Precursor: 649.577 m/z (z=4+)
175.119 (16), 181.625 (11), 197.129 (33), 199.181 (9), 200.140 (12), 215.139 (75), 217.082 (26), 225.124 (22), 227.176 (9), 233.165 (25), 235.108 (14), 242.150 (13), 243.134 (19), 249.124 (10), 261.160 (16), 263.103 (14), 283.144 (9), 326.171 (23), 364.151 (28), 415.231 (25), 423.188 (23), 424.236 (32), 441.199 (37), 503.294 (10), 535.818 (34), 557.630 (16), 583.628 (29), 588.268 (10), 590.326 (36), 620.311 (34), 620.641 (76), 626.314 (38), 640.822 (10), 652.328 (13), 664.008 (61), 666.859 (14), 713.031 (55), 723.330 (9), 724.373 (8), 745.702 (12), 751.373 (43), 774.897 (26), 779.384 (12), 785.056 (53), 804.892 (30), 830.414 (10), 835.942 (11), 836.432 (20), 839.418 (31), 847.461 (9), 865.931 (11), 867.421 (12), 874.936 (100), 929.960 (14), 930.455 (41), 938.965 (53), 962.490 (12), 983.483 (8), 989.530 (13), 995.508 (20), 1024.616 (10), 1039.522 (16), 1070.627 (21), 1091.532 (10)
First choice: ELTDFLQAETDKLEDEKSSLQR (confidence 99%)
Explained intensity: 69%
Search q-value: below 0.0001
Protein: Protein c-Fos (Fosl1, G3I2G1)
Residues: 130-151
Protein's organism: Cricetulus griseus
Observed mass: 2594.279 Da
Identified fragments: 175.119 is y1 | 215.139 is a2 | 217.082 is TD internal | 225.124 is b2-H2O | 233.165 is FL-CO internal | 235.108 is DF-CO internal | 242.150 is LQ internal | 243.134 is b2 | 261.160 is FL internal | 263.103 is DF internal | 326.171 is b3-H2O | 364.151 is TDF internal | 415.231 is y7-H2O^2 | 424.236 is y7^2 | 441.199 is b4-H2O | 503.294 is y4 | 583.628 is y15^3 | 588.268 is b5-H2O | 590.326 is y5 | 626.314 is y16^3 | 664.008 is y17^3 | 666.859 is y11^2 | 713.031 is y18^3 | 724.373 is y12^2 | 751.373 is y19^3 | 774.897 is y13^2 | 785.056 is y20^3 | 830.414 is y14-H2O^2 | 839.418 is y14^2 | 847.461 is y7 | 865.931 is y15-H2O^2 | 874.936 is y15^2 | 929.960 is y16-H2O^2 | 930.455 is y16-NH3^2 | 938.965 is y16^2 | 962.490 is y8 | 995.508 is y17^2 | 1091.532 is y9

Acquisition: The sample under study is from Cricetulus griseus. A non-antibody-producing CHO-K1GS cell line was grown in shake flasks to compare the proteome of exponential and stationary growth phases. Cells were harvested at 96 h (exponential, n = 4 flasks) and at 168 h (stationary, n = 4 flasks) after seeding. Recorded for this sample: strain: CHO-K1GS (non-antibody producing); material: cell pellet; medium: CD FortiCHO with 4 mM L-glutamine; treatment: cycloheximide before harvest; dose: 100 µg/ml for 5 min; time: 96 h (exponential phase). The peptides result from digestion with trypsin. MS2 spectra: HCD, acquired on Orbitrap Eclipse.